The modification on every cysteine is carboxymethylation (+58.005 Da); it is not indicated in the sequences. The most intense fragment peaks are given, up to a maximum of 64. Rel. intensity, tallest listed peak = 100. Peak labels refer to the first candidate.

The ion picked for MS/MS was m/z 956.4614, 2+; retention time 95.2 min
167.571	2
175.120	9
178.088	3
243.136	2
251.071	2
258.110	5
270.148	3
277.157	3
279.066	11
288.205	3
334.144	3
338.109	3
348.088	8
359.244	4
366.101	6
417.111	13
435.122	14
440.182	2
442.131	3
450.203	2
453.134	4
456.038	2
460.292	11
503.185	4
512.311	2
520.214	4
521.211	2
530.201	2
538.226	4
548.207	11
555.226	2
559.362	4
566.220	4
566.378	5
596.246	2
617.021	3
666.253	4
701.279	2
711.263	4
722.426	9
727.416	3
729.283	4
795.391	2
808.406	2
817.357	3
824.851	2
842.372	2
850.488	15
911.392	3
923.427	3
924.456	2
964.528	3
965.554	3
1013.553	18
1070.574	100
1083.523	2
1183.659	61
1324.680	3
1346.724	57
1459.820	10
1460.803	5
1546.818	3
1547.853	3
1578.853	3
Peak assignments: y1 (175.120); a2 (251.071); int LY (277.157); b2 (279.066); y2 (288.205); a3 (338.109); b3-H2O (348.088); y3 (359.244); b3 (366.101); b4-H2O (435.122); b4 (453.134); y4 (460.292); a5 (538.226); b5-H2O (548.207); y5 (559.362); b5 (566.220); y6 (722.426); b6 (729.283); b7 (842.372); y7 (850.488); y8 (1013.553); y9 (1070.574); y10 (1183.659); y11 (1346.724); y12 (1459.820)
What it could be:
  M[+31.9898]DSSLYLGYQYVTALR [0.85]
Formula: C85H130N20O28S; Calculated monoisotopic mass: 1910.9084 Da; Precursor neutral mass: 1910.908 Da

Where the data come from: Species: Sus scrofa. Conditions of this sample: material: small intestinal submucosa; treatment: decellularized (commercial). The digesting enzyme was trypsin. Measurements were performed with Orbitrap Fusion as the instrument.